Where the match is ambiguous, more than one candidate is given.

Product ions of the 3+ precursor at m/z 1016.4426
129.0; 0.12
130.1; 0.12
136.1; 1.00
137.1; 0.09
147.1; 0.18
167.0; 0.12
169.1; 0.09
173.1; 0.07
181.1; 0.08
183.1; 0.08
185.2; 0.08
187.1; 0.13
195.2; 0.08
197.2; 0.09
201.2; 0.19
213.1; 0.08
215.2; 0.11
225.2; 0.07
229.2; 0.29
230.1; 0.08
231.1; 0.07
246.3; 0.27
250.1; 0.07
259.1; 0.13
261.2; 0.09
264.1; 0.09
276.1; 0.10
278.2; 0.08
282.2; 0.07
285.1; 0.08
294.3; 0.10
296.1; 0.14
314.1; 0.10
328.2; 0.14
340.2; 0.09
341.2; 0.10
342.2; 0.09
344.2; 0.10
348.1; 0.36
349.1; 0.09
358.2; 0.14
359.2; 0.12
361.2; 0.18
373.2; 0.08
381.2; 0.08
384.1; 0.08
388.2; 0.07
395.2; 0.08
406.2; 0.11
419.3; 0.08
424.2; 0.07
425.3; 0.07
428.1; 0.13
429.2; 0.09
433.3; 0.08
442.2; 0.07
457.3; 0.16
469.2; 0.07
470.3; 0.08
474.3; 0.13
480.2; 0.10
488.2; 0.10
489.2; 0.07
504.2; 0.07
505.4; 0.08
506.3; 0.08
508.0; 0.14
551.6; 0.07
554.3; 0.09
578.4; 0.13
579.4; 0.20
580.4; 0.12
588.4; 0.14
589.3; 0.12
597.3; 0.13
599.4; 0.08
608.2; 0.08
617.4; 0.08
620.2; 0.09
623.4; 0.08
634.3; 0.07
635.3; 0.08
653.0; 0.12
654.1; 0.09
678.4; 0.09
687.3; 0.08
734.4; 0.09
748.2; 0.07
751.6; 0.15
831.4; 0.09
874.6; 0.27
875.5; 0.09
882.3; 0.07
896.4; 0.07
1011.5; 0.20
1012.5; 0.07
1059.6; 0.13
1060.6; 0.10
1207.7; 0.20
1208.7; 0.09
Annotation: y1 +K 147.1, y2 +V 246.3, y3 +D 361.2, y4 +I 474.3, y5 +N 588.4, y6 +Y 751.6, y8 +ME 1011.5, y8(2+) 506.3, y10 +PV 1207.7, y11(2+) +P 653.0, b2 +LD 229.2, b3 +V 328.2, b4 +E 457.3, y1-17 130.1, y3-17 344.2, y6-17 734.4, a2 201.2, imm(Y) 136.1, y8 iso1 1012.5, y10 iso1 1208.7
Peptide: LDVEEFQNDEEDLS(ph)PPVMEYNIDVK - almost certain, 99%
Modified residues: phosphorylation on S14 | Formula: C129H196N29O52PS | Calculated monoisotopic mass: 3046.3042 Da | Mass error: +0.6 ppm | Cleavages seen: 12 of 24 | Taxon: Mus musculus | Precursor neutral mass: 3046.306 Da

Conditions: Organism(s): Mus musculus. Measurements were performed with Orbitrap Fusion Lumos as the instrument. Low-resolution MS/MS; allow 0.5 m/z on fragment masses.